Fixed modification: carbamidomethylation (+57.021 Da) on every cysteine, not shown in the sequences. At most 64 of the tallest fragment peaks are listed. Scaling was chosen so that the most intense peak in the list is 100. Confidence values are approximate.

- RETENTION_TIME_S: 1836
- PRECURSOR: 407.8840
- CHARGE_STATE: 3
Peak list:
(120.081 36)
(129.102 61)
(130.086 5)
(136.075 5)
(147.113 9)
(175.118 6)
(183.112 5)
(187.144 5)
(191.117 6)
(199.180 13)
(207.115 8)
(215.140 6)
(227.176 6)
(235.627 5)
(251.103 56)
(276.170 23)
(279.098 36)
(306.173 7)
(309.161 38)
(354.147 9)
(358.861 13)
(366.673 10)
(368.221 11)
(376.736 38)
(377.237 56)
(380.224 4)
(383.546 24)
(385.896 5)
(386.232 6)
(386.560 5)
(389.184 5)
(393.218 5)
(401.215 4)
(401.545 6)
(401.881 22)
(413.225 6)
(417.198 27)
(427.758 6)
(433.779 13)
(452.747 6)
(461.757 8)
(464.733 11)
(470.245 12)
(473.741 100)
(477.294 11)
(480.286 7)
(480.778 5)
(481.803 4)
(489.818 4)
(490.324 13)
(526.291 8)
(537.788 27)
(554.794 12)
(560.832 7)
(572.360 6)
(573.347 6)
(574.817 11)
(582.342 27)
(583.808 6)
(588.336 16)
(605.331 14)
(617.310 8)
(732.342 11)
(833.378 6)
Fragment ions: imm(F) 120.081, y1 175.118, y3++ 207.115, y4++ 235.627, b2 276.170, y5++ 309.161, y9+++ 358.861, y6++ 366.673, precursor-H2O+++ 401.881, y3 413.225, y7++ 417.198, b8-H2O++ 464.733, y4 470.245, b8++ 473.741, y9++ 537.788, b5 605.331, y5 617.310, y6 732.342, y7 833.378
Top hit: FKLTDFGHTR, high, 99%
Chemical formula: C56H84N16O15
Precursor mass error: -0.0 ppm
Intensity explained: 40%
Order taken from the database: none

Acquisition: Conditions of this sample: run type: standard. MS2 fragmentation method: HCD. The peptides are synthetic standards.